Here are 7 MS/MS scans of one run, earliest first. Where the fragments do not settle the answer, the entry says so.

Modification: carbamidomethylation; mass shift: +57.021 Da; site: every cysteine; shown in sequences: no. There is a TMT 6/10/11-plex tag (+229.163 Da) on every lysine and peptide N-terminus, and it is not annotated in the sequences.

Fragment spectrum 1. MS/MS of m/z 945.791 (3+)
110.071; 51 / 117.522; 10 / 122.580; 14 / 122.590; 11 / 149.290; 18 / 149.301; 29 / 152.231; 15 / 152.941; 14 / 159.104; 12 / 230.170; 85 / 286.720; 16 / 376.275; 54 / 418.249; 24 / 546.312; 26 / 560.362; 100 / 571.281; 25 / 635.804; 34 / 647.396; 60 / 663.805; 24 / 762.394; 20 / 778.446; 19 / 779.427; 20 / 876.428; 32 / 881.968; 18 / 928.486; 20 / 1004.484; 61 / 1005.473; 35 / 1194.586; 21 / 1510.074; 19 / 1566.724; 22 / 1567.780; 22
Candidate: STQSENQHQGAQDTSDLMSPSK selected as M+1
Confidence: 0.95
Share of listed intensity explained: 62%; Cleavages seen: 11 of 21
Labelled peaks:
m/z 560.362: y3
m/z 230.170: cleaved tag
m/z 1004.484: b7
m/z 647.396: y4
m/z 376.275: y1
m/z 110.071: imm(H)
m/z 876.428: b6
m/z 546.312: b3
m/z 571.281: b8++
m/z 663.805: b10++
m/z 418.249: b2
m/z 762.394: b5
m/z 778.446: y5

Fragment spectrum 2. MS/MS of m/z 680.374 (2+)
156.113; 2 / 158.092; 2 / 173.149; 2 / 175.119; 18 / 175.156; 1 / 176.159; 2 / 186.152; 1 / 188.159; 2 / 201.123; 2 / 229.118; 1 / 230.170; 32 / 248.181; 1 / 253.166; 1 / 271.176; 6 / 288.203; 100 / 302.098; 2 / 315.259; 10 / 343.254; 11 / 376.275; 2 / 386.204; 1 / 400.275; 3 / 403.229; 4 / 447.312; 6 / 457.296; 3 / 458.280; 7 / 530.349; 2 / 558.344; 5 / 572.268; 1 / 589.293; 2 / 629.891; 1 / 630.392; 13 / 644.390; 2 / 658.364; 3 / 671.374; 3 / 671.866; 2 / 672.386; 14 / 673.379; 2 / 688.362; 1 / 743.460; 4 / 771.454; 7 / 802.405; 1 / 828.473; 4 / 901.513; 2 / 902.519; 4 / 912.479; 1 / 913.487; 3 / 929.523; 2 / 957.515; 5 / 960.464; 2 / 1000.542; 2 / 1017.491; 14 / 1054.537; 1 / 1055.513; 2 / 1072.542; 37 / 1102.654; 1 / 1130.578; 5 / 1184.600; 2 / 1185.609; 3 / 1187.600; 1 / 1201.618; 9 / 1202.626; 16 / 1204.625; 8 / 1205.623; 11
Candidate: IGGTNVGEDIR
Confidence: 0.99
Share of listed intensity explained: 73%; Cleavages seen: 10 of 10
Labelled peaks:
m/z 288.203: y2
m/z 1072.542: b9
m/z 230.170: cleaved tag
m/z 175.119: y1
m/z 1017.491: y10
m/z 672.386: b5
m/z 343.254: b1
m/z 315.259: a1
m/z 771.454: b6
m/z 271.176: y2-NH3
m/z 957.515: b8
m/z 558.344: b4
m/z 743.460: a6
m/z 828.473: b7
m/z 403.229: y3
m/z 671.374: precursor-H2O++
m/z 400.275: b2
m/z 457.296: b3
m/z 158.092: y1-NH3
m/z 302.098: internal GED
m/z 671.866: precursor-NH3++
m/z 1055.513: b9-NH3
m/z 201.123: internal DI-CO
m/z 929.523: a8
m/z 589.293: y5
m/z 530.349: a4
m/z 960.464: y9
m/z 644.390: a5
m/z 688.362: y6
m/z 386.204: y3-NH3
m/z 1054.537: b9-H2O
m/z 802.405: y7
m/z 229.118: internal DI
m/z 572.268: y5-NH3

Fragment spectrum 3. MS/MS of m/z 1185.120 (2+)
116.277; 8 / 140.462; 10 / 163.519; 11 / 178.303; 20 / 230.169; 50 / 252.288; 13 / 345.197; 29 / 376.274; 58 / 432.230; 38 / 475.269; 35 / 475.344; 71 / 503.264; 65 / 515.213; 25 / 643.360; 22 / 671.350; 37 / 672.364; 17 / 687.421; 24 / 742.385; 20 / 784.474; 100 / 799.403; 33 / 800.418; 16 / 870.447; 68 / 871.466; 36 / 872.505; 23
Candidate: DSAPAAGAPSSQDLSPPDVK selected as M+1
Confidence: 0.95
Share of listed intensity explained: 78%; Cleavages seen: 11 of 19
Labelled peaks:
m/z 784.474: y5
m/z 475.344: y2
m/z 870.447: b8
m/z 503.264: b3
m/z 376.274: y1
m/z 230.169: cleaved tag
m/z 432.230: b2
m/z 671.350: b5
m/z 475.269: a3
m/z 799.403: b7
m/z 345.197: b1
m/z 687.421: y4
m/z 643.360: a5
m/z 742.385: b6

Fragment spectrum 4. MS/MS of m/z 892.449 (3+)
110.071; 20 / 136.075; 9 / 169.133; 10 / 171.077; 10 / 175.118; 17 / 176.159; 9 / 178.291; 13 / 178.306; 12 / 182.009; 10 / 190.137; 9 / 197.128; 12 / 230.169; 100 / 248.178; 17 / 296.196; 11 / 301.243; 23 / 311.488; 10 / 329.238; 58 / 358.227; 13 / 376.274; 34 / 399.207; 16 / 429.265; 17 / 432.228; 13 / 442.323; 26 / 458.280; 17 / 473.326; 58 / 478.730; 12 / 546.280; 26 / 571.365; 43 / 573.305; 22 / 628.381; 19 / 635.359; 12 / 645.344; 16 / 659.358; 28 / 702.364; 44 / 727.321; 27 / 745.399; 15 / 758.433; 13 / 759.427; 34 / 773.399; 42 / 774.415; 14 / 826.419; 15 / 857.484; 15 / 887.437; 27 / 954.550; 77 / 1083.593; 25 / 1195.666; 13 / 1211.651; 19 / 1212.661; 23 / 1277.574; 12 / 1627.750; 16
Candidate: QASEGANSTSDSVQEPVVLFHSR selected as M+1
Confidence: 0.99
Share of listed intensity explained: 50%; Cleavages seen: 16 of 22
Labelled peaks:
m/z 230.169: cleaved tag
m/z 954.550: y8
m/z 702.364: b5
m/z 773.399: b6
m/z 659.358: y5
m/z 887.437: b7
m/z 546.280: y4
m/z 1083.593: y9
m/z 1212.661: y10 iso1
m/z 110.071: imm(H)
m/z 1211.651: y10
m/z 429.265: b2
m/z 175.118: y1
m/z 645.344: b4
m/z 399.207: y3
m/z 857.484: y7
m/z 745.399: a6
m/z 758.433: y6
m/z 358.227: b1
m/z 1277.574: b11
m/z 296.196: internal PVV

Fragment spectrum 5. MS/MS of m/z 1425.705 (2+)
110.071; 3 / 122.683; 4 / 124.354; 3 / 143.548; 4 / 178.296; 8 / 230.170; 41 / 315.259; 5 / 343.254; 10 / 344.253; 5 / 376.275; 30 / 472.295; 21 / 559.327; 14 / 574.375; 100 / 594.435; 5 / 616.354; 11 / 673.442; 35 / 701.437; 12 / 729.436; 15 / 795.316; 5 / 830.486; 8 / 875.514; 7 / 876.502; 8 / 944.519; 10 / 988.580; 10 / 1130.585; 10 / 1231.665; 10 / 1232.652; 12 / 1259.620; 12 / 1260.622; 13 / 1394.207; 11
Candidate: LESGLTNGEEPM[Oxidation]DQDLSDVPTK selected as M+1
Confidence: 0.75
Could also be: LESGLTNGEEPM[Oxidation]DQ[Deamidated]DLSDVPTK (0.10); LESGLTNGEEP[Oxidation]MDQDLSDVPTK selected as M+1 (0.10)
Labelled peaks under the best match:
m/z 574.375: y3
m/z 230.170: cleaved tag
m/z 673.442: y4
m/z 376.275: y1
m/z 472.295: b2
m/z 729.436: b5
m/z 559.327: b3
m/z 1260.622: b10 iso1
m/z 701.437: a5
m/z 1259.620: b10
m/z 616.354: b4
m/z 343.254: b1
m/z 988.580: y7
m/z 1231.665: y9
m/z 944.519: b7
m/z 1130.585: b9
m/z 830.486: b6
m/z 875.514: y6
m/z 315.259: a1

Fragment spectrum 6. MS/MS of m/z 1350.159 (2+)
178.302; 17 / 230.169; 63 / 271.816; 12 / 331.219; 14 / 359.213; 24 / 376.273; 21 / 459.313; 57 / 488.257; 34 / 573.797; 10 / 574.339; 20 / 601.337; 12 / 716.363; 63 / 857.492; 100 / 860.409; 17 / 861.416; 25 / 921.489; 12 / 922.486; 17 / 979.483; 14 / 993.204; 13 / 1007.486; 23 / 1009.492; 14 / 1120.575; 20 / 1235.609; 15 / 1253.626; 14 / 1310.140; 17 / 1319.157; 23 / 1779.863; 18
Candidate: EELN[Deamidated]GSFLNQTEADPSVDM[Oxidation]K
Confidence: 0.80
Could also be: EELN[Deamidated]GSFLNQTEADP[Oxidation]SVDMK (0.10)
Same sequence; the site is what is uncertain.
Labelled peaks under the best match:
m/z 857.492: y6-CH4SO
m/z 716.363: b4
m/z 230.169: cleaved tag
m/z 459.313: y2-CH4SO
m/z 488.257: b2
m/z 359.213: b1
m/z 1007.486: b7
m/z 376.273: y1
m/z 1120.575: b8
m/z 574.339: y3-CH4SO
m/z 860.409: b6
m/z 331.219: a1
m/z 921.489: y6
m/z 601.337: b3

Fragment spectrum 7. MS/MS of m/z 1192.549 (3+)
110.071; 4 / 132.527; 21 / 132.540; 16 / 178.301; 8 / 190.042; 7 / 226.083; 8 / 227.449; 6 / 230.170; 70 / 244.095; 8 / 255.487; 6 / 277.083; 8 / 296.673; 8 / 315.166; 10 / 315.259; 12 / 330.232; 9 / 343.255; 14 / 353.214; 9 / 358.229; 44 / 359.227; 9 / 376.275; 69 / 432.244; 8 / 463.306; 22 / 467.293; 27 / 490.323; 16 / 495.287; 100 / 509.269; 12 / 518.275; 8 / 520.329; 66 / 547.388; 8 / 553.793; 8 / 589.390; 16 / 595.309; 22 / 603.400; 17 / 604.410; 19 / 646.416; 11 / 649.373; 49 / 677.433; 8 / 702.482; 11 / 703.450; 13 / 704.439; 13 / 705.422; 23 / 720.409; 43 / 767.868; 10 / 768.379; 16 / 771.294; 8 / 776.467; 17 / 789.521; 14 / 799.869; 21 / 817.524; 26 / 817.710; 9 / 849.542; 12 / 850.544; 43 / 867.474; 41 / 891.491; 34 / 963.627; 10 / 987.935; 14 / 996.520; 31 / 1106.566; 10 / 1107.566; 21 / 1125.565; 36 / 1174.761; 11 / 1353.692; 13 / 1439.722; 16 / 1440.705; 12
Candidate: QHPLADGSATM[Oxidation]EDMNEYSNIEEFAEGSK selected as M+1
Confidence: 0.90
Share of listed intensity explained: 67%; Cleavages seen: 18 of 27
Labelled peaks:
m/z 495.287: b2
m/z 230.170: cleaved tag
m/z 376.275: y1
m/z 520.329: y3
m/z 649.373: y4
m/z 358.229: b1
m/z 720.409: y5
m/z 867.474: y6
m/z 1125.565: y8
m/z 891.491: b6
m/z 996.520: y7
m/z 467.293: a2
m/z 705.422: b4
m/z 463.306: y2
m/z 595.309: b10-H2O++
m/z 799.869: b13++
m/z 1107.566: y8-H2O
m/z 776.467: b5
m/z 1439.722: y11
m/z 509.269: b8-H2O++
m/z 1106.566: b9
m/z 315.166: internal SNI
m/z 330.232: a1
m/z 353.214: b4++
m/z 518.275: b8++
m/z 226.083: internal NE-H2O
m/z 244.095: internal NE
m/z 677.433: a4
m/z 296.673: b3++
m/z 553.793: b9++
m/z 277.083: internal M[Oxidation]E
m/z 110.071: imm(H)

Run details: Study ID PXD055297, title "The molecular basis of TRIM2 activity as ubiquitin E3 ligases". Species in the dataset: Homo sapiens and Mus musculus. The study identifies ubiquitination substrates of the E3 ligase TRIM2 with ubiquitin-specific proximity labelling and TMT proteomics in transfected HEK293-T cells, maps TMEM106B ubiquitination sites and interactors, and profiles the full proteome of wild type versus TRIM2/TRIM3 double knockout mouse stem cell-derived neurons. Conditions of this sample: method: TMT isobaric labelling, high pH reversed-phase fractionation, nanoLC-MS/MS DDA; fraction: fraction 7. The sample was digested using trypsin. Fragment ions were generated by HCD.